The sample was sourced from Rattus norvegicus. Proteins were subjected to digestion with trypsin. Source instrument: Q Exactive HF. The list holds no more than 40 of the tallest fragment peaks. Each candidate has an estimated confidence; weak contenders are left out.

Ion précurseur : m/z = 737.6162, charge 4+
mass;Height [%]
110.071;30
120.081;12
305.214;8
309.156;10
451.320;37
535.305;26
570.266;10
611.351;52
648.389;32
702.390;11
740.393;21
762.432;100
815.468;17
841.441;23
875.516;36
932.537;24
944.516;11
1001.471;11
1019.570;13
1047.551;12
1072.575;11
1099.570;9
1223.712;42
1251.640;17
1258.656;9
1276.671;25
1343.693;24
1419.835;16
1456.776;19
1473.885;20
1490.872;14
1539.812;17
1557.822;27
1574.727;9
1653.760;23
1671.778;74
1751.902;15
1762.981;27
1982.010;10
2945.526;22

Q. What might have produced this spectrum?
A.
- (tmtpro)-TELNLGSQEPPNFNTC(cam)TEC(cam)K(tmtpro)	near certain, 99%

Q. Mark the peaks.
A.
762.432	b(4)
1671.778	y(11)
611.351	y(2)
451.320	y(1)
875.516	b(5)
648.389	b(3)
535.305	b(2)
1276.671	b(9)
932.537	b(6)
1653.760	y(11)-18
841.441	y(4)
740.393	y(3)
1019.570	b(7)
120.081	Imm-F
1001.471	y(5)
570.266	internal PPNFN
309.156	internal PPN
1258.656	b(9)-18
1574.727	y(10)
305.214	whole tag

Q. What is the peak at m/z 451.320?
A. m/z 451.320 is y(1): the last residue (K), charge 1+.

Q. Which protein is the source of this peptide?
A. Protein piccolo (Pclo, Q9JKS6), residues 1015 to 1034.